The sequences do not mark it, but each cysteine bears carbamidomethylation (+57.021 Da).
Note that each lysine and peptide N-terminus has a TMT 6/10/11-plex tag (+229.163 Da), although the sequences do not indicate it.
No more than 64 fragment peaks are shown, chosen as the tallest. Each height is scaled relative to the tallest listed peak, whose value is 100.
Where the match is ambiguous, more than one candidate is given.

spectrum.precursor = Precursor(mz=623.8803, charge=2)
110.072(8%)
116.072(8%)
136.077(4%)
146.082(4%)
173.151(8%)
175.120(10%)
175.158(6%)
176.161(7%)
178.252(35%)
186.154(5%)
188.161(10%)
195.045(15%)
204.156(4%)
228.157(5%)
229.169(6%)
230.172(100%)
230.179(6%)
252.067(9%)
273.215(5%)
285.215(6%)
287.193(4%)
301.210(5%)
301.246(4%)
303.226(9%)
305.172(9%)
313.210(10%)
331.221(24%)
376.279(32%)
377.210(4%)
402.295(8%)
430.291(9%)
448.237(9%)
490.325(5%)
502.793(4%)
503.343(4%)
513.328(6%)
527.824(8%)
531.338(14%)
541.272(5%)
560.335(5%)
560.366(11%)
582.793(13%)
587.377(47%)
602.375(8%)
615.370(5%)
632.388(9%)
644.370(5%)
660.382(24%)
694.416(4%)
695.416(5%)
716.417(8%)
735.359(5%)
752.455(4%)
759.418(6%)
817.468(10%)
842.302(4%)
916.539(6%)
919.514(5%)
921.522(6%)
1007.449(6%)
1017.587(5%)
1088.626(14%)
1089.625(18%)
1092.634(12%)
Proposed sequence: TVTEPNK (confidence 0.99)
Mods: only the fixed ones; Monoisotopic mass: 1245.7334 Da; Backbone bonds with an ion: 6 of 6; Source protein: Putative zinc-finger domain-containing protein (Dhaf_3163, B8G1D3); Residues: 174-180; Taxon: Desulfitobacterium hafniense; Precursor neutral mass: 1245.746 Da; Termini: one end was not made by the enzyme
Ions assigned:
cleaved tag 230.172
a1 303.226
b1 331.221
y1 376.279
a2 402.295
b2 430.291
y2 490.325
a3 503.343
b3-H2O 513.328
b3 531.338
y3 587.377
prec-NH3^2 615.370
a4 632.388
b4 660.382
y4 716.417
y5 817.468
y6 916.539

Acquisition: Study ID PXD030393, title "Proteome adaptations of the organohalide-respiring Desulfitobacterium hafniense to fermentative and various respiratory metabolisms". Taxonomy: Desulfitobacterium hafniense DCB-2. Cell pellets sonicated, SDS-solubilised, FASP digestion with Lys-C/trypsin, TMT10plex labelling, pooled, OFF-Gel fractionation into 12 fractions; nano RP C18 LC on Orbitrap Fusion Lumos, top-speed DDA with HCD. Recorded for this sample: strain: DCB-2; material: cells; extract: OFF-Gel peptide fraction; fraction: 07. The digest was prepared with trypsin. The instrument in this experiment was Orbitrap Fusion Lumos; ions were fragmented by HCD.